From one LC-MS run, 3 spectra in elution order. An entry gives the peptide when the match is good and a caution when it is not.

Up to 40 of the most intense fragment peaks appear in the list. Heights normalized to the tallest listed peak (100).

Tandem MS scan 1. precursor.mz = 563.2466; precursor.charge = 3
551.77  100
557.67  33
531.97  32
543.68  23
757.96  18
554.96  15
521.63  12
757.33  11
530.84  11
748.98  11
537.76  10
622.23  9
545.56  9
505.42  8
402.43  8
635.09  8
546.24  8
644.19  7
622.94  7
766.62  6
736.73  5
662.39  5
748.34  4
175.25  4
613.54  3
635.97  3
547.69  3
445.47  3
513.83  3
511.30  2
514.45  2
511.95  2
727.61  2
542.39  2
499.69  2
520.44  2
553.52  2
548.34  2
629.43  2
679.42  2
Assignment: [TMT6plex]-GDMEQNDSDNRR, carrying a sodium ion in place of a proton (+21.982 Da) at an undetermined site [0.35]
Assignments:
551.77  100 = ?
557.67  33 = precursor-H2O+++
531.97  32 = ?
543.68  23 = ?
757.96  18 = ?
554.96  15 = ?
521.63  12 = b7++
757.33  11 = b11++
530.84  11 = ?
748.98  11 = ?
537.76  10 = ?
622.23  9 = b9++
545.56  9 = ?
505.42  8 = a3 or y8-NH3++
402.43  8 = b2
635.09  8 = ?
546.24  8 = ?
644.19  7 = ?
622.94  7 = ?
766.62  6 = ?
736.73  5 = ?
662.39  5 = b4
748.34  4 = ?
175.25  4 = y1
613.54  3 = ?
635.97  3 = ?
547.69  3 = ?
445.47  3 = y3
513.83  3 = y8++
511.30  2 = ?
514.45  2 = ?
511.95  2 = ?
727.61  2 = ?
542.39  2 = y4-H2O
499.69  2 = ?
520.44  2 = ?
553.52  2 = ?
548.34  2 = ?
629.43  2 = ?
679.42  2 = ?

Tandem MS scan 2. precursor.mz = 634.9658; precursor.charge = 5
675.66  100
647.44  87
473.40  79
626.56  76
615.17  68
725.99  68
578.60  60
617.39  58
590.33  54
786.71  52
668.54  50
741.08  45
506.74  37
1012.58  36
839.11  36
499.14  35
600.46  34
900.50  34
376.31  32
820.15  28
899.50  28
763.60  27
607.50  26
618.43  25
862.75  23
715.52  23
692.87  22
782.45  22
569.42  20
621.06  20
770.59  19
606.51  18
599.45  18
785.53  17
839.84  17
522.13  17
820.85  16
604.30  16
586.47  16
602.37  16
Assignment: [TMT6plex]-LGSLIGLIVEEGEDWK[TMT6plex]HVEIPK[TMT6plex] and a sodium ion in place of a proton (+21.982 Da), position not fixed by the fragments [0.90]; or [TMT6plex]-PLGERPK[TMT6plex]DEDERTVYVELLPK[TMT6plex] [0.05]
Assignments under the best match:
675.66  100 = ?
647.44  87 = ?
473.40  79 = y2
626.56  76 = ?
615.17  68 = ?
725.99  68 = y14+++
578.60  60 = ?
617.39  58 = ?
590.33  54 = ?
786.71  52 = b17+++
668.54  50 = b11-H2O++
741.08  45 = ?
506.74  37 = ?
1012.58  36 = ?
839.11  36 = b14++
499.14  35 = ?
600.46  34 = b4
900.50  34 = b20+++ or y11-H2O++
376.31  32 = y1
820.15  28 = ?
899.50  28 = ?
763.60  27 = y15+++
607.50  26 = ?
618.43  25 = ?
862.75  23 = b19+++
715.52  23 = y4
692.87  22 = y13+++
782.45  22 = ?
569.42  20 = y3-NH3
621.06  20 = ?
770.59  19 = b6 or b13++
606.51  18 = ?
599.45  18 = ?
785.53  17 = ?
839.84  17 = ?
522.13  17 = ?
820.85  16 = ?
604.30  16 = ?
586.47  16 = y3
602.37  16 = ?

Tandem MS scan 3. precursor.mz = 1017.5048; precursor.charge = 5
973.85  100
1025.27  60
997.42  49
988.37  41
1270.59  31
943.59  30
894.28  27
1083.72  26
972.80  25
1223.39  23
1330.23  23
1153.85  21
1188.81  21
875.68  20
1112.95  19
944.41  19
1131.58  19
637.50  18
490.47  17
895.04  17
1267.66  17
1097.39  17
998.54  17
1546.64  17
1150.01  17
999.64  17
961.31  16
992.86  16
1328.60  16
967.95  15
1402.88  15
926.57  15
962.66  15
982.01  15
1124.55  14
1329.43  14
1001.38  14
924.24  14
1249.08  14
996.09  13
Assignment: [TMT6plex]-LQ[Deamidated]IQC[Carbamidomethyl]VVEDDK[TMT6plex]VGTDM[Oxidation]LEEQITAFEDYVQSMDVAAFNK[TMT6plex] [0.10]; or [TMT6plex]-LQIQ[Deamidated]C[Carbamidomethyl]VVEDDK[TMT6plex]VGTDM[Oxidation]LEEQITAFEDYVQSMDVAAFNK[TMT6plex] [0.10]; or [TMT6plex]-LQIQC[Carbamidomethyl]VVEDDK[TMT6plex]VGTDM[Oxidation]LEEQITAFEDYVQ[Deamidated]SMDVAAFNK[TMT6plex] [0.10]; or [TMT6plex]-LQIQC[Carbamidomethyl]VVEDDK[TMT6plex]VGTDM[Oxidation]LEEQ[Deamidated]ITAFEDYVQSMDVAAFNK[TMT6plex] [0.05]
Assignments under the best match:
973.85  100 = ?
1025.27  60 = ?
997.42  49 = y15++
988.37  41 = ?
1270.59  31 = ?
943.59  30 = ?
894.28  27 = ?
1083.72  26 = ?
972.80  25 = b6 or b13++
1223.39  23 = ?
1330.23  23 = ?
1153.85  21 = ?
1188.81  21 = ?
875.68  20 = ?
1112.95  19 = ?
944.41  19 = ?
1131.58  19 = ?
637.50  18 = y3
490.47  17 = y2
895.04  17 = ?
1267.66  17 = ?
1097.39  17 = ?
998.54  17 = ?
1546.64  17 = b23++
1150.01  17 = ?
999.64  17 = ?
961.31  16 = ?
992.86  16 = ?
1328.60  16 = ?
967.95  15 = ?
1402.88  15 = ?
926.57  15 = ?
962.66  15 = ?
982.01  15 = ?
1124.55  14 = y8
1329.43  14 = ?
1001.38  14 = ?
924.24  14 = ?
1249.08  14 = ?
996.09  13 = ?

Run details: The analysed material came from Homo sapiens. Proteolysis: trypsin. The spectra come from Orbitrap Fusion Lumos, and fragmentation was by CID. Expect fragment mass errors of up to 0.5 m/z.